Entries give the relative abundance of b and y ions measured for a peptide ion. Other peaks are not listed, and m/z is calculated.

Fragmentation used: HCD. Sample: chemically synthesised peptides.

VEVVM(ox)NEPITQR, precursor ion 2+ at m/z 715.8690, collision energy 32
	1331.662(1) = y11
	1202.620(6) = y10
	1103.551(20) = y9
	1027.513(1) = b9
	1004.483(36) = y8
	857.448(49) = y7
	817.376(4) = b7
	743.405(17) = y6
	688.333(2) = b6
	614.362(100) = y5
	601.814(1) = y10^2+
	574.291(2) = b5
	552.279(4) = y9^2+
	517.309(4) = y4
	502.745(6) = y8^2+
	427.255(5) = b4
	404.225(25) = y3
	328.187(45) = b3
	303.178(10) = y2
	229.118(94) = b2
	175.119(16) = y1

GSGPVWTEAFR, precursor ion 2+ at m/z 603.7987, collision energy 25
	1062.537(4) = y9
	1032.479(1) = b10
	1005.515(9) = y8
	908.462(13) = y7
	885.410(1) = b9
	814.373(1) = b8
	809.394(100) = y6
	685.330(2) = b7
	623.315(80) = y5
	584.283(17) = b6
	575.288(4) = y10^2+
	531.772(55) = y9^2+
	522.267(19) = y4
	503.261(55) = y8^2+
	454.735(1) = y7^2+
	405.201(1) = y6^2+
	398.203(23) = b5
	393.224(11) = y3
	322.187(6) = y2
	299.135(5) = b4
	202.082(1) = b3
	175.119(5) = y1
	145.061(2) = b2

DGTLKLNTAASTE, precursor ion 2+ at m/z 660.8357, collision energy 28
	1173.611(2) = b12
	1072.563(14) = b11
	1047.568(3) = y10
	985.531(40) = b10
	934.484(7) = y9
	914.494(29) = b9
	843.457(26) = b8
	742.409(13) = b7
	628.366(16) = b6
	603.322(3) = y12^2+
	579.262(3) = y6
	536.785(5) = b11^2+
	515.282(6) = b5
	493.269(11) = b10^2+
	478.214(4) = y5
	457.751(27) = b9^2+
	422.232(23) = b8^2+
	407.177(7) = y4
	387.187(8) = b4
	336.140(24) = y3
	274.103(20) = b3
	249.108(100) = y2
	173.056(2) = b2
	148.060(56) = y1

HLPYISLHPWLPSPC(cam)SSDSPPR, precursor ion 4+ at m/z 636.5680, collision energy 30
	1357.742(1) = b11
	1002.431(16) = y9
	961.525(9) = b8
	905.378(18) = y8
	824.466(4) = b7
	771.417(34) = b13^2+
	745.348(52) = y7
	727.901(2) = b12^2+
	711.382(14) = b6
	679.374(55) = b11^2+
	658.315(27) = y6
	624.350(2) = b5
	622.832(15) = b10^2+
	600.308(2) = b15^3+
	571.283(24) = y5
	546.965(1) = b14^3+
	501.719(44) = y9^2+
	481.266(5) = b8^2+
	456.257(61) = y4
	369.224(20) = y3
	272.172(4) = y2
	251.150(100) = b2
	185.116(2) = y3^2+
	175.119(5) = y1

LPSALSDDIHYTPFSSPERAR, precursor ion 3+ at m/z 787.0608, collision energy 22
	1123.545(21) = y20^2+
	1075.019(89) = y19^2+
	1031.503(28) = y18^2+
	995.984(50) = y17^2+
	939.442(100) = y16^2+
	895.926(18) = y15^2+
	838.413(11) = y14^2+
	799.383(10) = b8
	780.900(30) = y13^2+
	724.357(22) = y12^2+
	684.356(7) = b7
	655.828(10) = y11^2+
	574.296(11) = y10^2+
	569.329(7) = b6
	523.773(10) = y9^2+
	482.297(23) = b5
	402.257(6) = y3
	369.213(35) = b4
	298.176(11) = b3
	211.144(45) = b2
	201.632(4) = y3^2+
	175.119(7) = y1

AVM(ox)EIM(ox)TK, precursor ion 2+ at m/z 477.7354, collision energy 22
	784.358(100) = y6
	707.310(4) = b6
	637.323(37) = y5
	560.275(4) = b5
	508.280(11) = y4
	447.191(7) = b4
	442.217(28) = y7^2+
	395.196(13) = y3
	392.683(86) = y6^2+
	318.148(23) = b3
	248.160(9) = y2
	171.113(45) = b2
	147.113(4) = y1

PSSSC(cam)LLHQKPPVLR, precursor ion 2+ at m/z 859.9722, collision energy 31
	1544.825(5) = b14
	1360.788(4) = y11
	1235.620(3) = b11
	1200.758(11) = y10
	1138.567(29) = b10
	1087.673(23) = y9
	1010.472(21) = b9
	974.589(49) = y8
	882.414(20) = b8
	837.531(35) = y7
	811.446(11) = y14^2+
	767.930(12) = y13^2+
	745.355(13) = b7
	724.414(4) = y12^2+
	709.472(36) = y6
	680.898(4) = y11^2+
	632.271(11) = b6
	581.377(100) = y5
	519.187(5) = b5
	487.798(3) = y8^2+
	484.324(10) = y4
	288.203(7) = y2
	185.092(3) = b2
	175.119(22) = y1

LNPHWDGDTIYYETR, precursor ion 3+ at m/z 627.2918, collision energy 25
	1312.596(1) = b11
	1149.532(13) = b10
	1036.448(35) = b9
	935.401(5) = b8
	844.420(9) = y6
	826.871(15) = y13^2+
	778.344(2) = y12^2+
	731.336(100) = y5
	656.801(1) = b11^2+
	575.270(3) = b10^2+
	568.273(50) = y4
	518.728(12) = b9^2+
	462.246(1) = b4
	422.714(2) = y6^2+
	405.209(15) = y3
	366.172(19) = y5^2+
	284.640(2) = y4^2+
	276.167(7) = y2
	228.134(8) = b2
	175.119(1) = y1